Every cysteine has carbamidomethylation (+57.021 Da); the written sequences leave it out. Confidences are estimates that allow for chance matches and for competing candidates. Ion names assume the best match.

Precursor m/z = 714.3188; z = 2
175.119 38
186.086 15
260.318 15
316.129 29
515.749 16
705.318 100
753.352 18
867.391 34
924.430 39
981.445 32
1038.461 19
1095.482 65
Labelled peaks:
- y1, 175.119
- b2, 186.086
- b3-NH3, 316.129
- parent-H2O²⁺, 705.318
- y6, 753.352
- y8, 867.391
- y9, 924.430
- y10, 981.445
- y11, 1038.461
- y12, 1095.482
Likeliest peptide: QGFGGGGGGSQTFDR - 99%
Elemental formula: C59H86N20O22 | Mass error: +0.3 ppm | Neutral mass: 1426.623 Da | Residues whose order the peaks leave open: Q1-G2, S10-D14

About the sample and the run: Species in the dataset: Ramazzottius varieornatus and Hypsibius exemplaris. Sample details: material: storage cells; treatment: starved 48 h. The digesting enzyme was trypsin. Spectra from Orbitrap Exploris 480, fragmentation method HCD.